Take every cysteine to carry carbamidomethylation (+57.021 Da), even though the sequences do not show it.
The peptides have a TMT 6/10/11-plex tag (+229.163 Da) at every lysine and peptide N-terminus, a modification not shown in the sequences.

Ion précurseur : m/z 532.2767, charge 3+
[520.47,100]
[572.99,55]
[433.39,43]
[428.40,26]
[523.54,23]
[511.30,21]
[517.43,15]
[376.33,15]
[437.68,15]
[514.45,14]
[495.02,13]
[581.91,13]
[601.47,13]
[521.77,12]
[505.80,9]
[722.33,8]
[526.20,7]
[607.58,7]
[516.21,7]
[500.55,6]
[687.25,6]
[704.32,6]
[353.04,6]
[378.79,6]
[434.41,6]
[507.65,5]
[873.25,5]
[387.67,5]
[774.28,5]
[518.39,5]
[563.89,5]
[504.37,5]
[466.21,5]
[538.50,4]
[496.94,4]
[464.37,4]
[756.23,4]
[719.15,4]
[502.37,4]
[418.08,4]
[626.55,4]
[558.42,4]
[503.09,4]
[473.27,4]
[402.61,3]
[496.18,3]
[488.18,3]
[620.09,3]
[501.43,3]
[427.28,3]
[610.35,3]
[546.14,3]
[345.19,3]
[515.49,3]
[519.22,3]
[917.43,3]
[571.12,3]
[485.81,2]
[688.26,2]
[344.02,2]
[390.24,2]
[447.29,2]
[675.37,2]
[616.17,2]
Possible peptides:
#1 CPAESVDSSGK	0.99
Calculated monoisotopic mass: 1593.8074 Da; Bonds covered: 7 of 10; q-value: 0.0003; Precursor neutral mass: 1593.808 Da
Peak identities:
376.33 → y1
390.24 → b1
428.40 → b6-18^2
433.39 → y2
434.41 → y2+i
437.68 → b6^2
495.02 → b7^2
520.47 → y3
558.42 → b3
572.99 → b9-18^2
581.91 → b9^2
601.47 → b10-18^2
722.33 → y5

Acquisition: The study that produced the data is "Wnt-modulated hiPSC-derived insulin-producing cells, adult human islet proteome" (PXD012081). Sample source (organism): Homo sapiens. Experimental condition: run type: fraction series; material: hiPSC-derived pancreatic endocrine cells and adult pancreatic islets (mixed in TMT pool); extract: basic pH reversed-phase peptide fraction. Digestion protease: trypsin. The measurements used Orbitrap Fusion as the mass spectrometer and CID for fragmentation. Fragments were measured at unit resolution, so match them within 0.5 m/z.